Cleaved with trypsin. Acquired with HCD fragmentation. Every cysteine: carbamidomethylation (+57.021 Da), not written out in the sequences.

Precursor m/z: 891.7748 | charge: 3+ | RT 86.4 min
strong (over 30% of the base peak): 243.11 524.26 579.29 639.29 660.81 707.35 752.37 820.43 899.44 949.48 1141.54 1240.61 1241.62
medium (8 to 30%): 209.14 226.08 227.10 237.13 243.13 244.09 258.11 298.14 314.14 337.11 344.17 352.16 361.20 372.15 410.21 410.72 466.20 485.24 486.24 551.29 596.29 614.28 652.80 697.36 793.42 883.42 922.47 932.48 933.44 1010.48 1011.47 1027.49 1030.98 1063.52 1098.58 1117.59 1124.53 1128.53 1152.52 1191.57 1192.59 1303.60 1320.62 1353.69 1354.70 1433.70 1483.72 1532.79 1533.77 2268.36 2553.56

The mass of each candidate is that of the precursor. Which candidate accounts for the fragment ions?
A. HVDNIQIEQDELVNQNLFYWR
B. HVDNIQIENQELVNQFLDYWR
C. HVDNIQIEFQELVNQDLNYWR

Option B. b and y ion matches: 11 for A, 24 for B and 10 for C.

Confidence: 99%
Identified fragments:
y8 1141.54
b6 707.35
y3 524.26
b7 820.43
y6 899.44
b11 2+ 660.81
b5 579.29
y9 isotope 1241.62
y9 1240.61
y5 752.37
y4 639.29
internal NQ 243.11
b8 949.48
b10 2+ 596.29
b12 1433.70
b11 1320.62
b4 466.20
internal EN-H2O 226.08
internal ENQ 372.15
a2 209.14
y7 1027.49
y10 isotope 1354.70
y10 1353.69
a5 551.29
b9 1063.52
b2 237.13
y8-NH3 1124.53
internal EN 244.09
y7-NH3 1010.48
y2 361.20
internal QE 258.11
b13 1532.79
b10 1191.57
b11-NH3 1303.60
internal IE 243.13
internal QIEN 485.24
b3 352.16
y2-NH3 344.17
b7 2+ 410.72